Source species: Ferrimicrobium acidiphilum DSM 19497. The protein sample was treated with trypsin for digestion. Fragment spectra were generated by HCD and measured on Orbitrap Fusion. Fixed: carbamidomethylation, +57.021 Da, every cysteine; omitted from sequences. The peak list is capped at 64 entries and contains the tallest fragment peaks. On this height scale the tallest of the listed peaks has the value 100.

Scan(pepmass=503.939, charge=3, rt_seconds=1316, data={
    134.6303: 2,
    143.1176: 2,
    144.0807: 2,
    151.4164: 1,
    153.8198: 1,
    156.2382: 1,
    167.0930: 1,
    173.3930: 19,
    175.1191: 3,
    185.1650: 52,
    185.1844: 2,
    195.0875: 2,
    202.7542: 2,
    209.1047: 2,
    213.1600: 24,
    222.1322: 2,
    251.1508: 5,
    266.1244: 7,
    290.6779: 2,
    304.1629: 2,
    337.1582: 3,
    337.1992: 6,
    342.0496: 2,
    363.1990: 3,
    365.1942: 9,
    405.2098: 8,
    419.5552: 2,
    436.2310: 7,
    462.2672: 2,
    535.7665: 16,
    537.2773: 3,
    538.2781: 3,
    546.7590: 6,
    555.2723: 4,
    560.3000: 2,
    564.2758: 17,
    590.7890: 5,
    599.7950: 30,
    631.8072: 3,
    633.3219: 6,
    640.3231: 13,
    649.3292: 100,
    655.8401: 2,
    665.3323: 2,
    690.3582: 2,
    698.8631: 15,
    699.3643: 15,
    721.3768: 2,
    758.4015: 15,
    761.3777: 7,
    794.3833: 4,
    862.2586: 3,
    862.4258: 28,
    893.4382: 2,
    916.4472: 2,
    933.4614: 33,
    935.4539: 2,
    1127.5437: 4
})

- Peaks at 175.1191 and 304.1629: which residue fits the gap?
  The residue matching the gap of 129.0438 is glutamate (E), residue mass 129.0426.

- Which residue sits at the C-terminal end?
  Arginine, R.

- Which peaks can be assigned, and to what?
  y1 +R: 175.1191
y2 +E: 304.1629
y3 +T: 405.2098
y5 +EV: 633.3219
y6 +Q: 761.3777
y7 +T: 862.4258
y8 +A: 933.4614
y9^2 +H: 535.7665
y10 +G: 1127.5437
y10^2: 564.2758
y11^2 +A: 599.7950
y12^2 +V: 649.3292
y13^2 +V: 698.8631
b2 +LV: 213.1600
y10-H2O^2: 555.2723
y11-H2O^2: 590.7890
y12-H2O^2: 640.3231
a2: 185.1650
internal-GH-CO: 167.0930
internal-GH: 195.0875
internal-HA: 209.1047
internal-AGH: 266.1244
internal-VAGH: 365.1942
y13^2 M+1: 699.3643

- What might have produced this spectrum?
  {"LVVAGHATQEVTER": "99%"}

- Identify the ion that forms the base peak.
  That peak, m/z 649.3292, is y12^2: the last 12 residues (VAGHATQEVTER), charge 2+.